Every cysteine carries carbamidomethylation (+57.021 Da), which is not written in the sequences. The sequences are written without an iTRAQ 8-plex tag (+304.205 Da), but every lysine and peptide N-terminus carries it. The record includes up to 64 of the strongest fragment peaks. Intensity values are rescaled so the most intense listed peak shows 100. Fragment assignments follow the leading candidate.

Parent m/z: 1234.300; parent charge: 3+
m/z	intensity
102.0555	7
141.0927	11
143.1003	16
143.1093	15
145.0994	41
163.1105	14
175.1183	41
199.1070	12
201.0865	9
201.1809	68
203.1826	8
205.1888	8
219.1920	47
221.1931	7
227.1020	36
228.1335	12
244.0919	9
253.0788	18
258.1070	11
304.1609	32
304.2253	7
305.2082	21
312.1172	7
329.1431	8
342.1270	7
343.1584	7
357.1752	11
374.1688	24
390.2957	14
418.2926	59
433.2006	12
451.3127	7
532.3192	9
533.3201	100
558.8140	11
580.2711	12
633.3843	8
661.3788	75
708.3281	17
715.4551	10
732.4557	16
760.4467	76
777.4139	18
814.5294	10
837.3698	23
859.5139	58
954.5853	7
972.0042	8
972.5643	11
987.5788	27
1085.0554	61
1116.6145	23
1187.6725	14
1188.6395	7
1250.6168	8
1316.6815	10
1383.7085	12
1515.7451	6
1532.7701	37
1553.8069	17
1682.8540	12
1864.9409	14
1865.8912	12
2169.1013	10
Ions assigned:
m/z 175.1183: y1
m/z 304.1609: y2
m/z 433.2006: y3
m/z 580.2711: y4
m/z 708.3281: y5
m/z 837.3698: y6
m/z 1383.7085: y8
m/z 1553.8069: y10
m/z 777.4139: y10++
m/z 1682.8540: y11
m/z 972.0042: y13++
m/z 2169.1013: y15
m/z 1085.0554: y15++
m/z 418.2926: b1
m/z 533.3201: b2
m/z 661.3788: b3
m/z 760.4467: b4
m/z 859.5139: b5
m/z 987.5788: b6
m/z 1116.6145: b7
m/z 1316.6815: b9
m/z 1532.7701: b11
m/z 1515.7451: b11-NH3
m/z 390.2957: a1
m/z 633.3843: a3
m/z 732.4557: a4
m/z 199.1070: internal-PE-CO
m/z 201.0865: internal-EA
m/z 227.1020: internal-PE
m/z 228.1335: internal-QV
m/z 244.0919: internal-DQ
m/z 258.1070: internal-QE
m/z 329.1431: internal-QEA
m/z 342.1270: internal-DPE
m/z 343.1584: internal-DQV
m/z 357.1752: internal-VQE
m/z 374.1688: internal-PEF
m/z 102.0555: immonium E
Likeliest peptide: LDQVVQEAETDPEFLEGINKEQFEER
Confidence: 0.99
Chemical formula: C148[13C]14H254N40[15N]2O56
Share of listed intensity explained: 70%
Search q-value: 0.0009
Protein: Uncharacterized protein (C7M84_005235, A0A423TIE9)
Position in protein: 52-77

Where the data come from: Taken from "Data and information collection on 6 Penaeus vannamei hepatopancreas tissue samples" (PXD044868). The sample was prepared from Penaeus vannamei. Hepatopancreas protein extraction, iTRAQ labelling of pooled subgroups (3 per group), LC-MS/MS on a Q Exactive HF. Conditions of this sample: material: hepatopancreas; treatment: white spot syndrome virus infection; time: 12 h post infection. The peptides come from proteins digested with trypsin. Data were collected on Q Exactive HF.